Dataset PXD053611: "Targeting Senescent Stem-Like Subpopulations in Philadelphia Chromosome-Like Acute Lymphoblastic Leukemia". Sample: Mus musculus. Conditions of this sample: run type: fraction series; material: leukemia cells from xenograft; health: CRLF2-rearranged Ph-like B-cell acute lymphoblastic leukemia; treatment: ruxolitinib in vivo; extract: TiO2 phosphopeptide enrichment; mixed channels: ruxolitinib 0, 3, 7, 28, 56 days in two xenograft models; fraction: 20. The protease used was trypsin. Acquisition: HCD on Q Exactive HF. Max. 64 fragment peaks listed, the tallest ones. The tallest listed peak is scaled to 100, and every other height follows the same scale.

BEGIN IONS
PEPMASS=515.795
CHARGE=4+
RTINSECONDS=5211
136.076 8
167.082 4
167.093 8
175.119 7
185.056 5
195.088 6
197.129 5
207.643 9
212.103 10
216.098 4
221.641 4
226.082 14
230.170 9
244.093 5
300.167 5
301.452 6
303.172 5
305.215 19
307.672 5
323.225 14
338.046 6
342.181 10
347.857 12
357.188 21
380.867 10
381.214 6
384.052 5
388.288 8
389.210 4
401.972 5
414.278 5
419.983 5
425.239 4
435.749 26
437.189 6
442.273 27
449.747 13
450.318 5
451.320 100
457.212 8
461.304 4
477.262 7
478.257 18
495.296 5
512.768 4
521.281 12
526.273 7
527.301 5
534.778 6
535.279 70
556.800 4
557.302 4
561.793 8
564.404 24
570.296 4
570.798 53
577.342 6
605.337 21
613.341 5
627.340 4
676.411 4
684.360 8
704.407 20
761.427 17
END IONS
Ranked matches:
1) [+304.2071]-HYVGHGNAINELK[+304.2071] (99%)
PTMs: a TMTpro tag on the N-terminus and a TMTpro tag on K13
Theoretical neutral mass: 2059.1460 Da
Share of listed intensity explained: 68%
Cleavages seen: 12 of 12
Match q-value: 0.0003
Protein's organism: Mus musculus
Observed mass: 2059.151 Da
Explained peaks:
imm(Y) 136.076
int GH-CO 167.093
int GH 195.088
int NE-CO 216.098
b1++ 221.641
int NE-H2O 226.082
int NE 244.093
b5+++ 300.167
b2++ 303.172
tag ion 305.215
b7+++ 357.188
b8+++ 380.867
b4++ 381.214
a1+ 414.278
b1+ 442.273
b5++ 449.747
y1+ 451.320
b6++ 478.257
b7-H2O++ 526.273
b7++ 535.279
b8-H2O++ 561.793
y2+ 564.404
b8++ 570.798
a2+ 577.342
b2+ 605.337
b9++ 627.340
a3+ 676.411
b10++ 684.360
b3+ 704.407
b4+ 761.427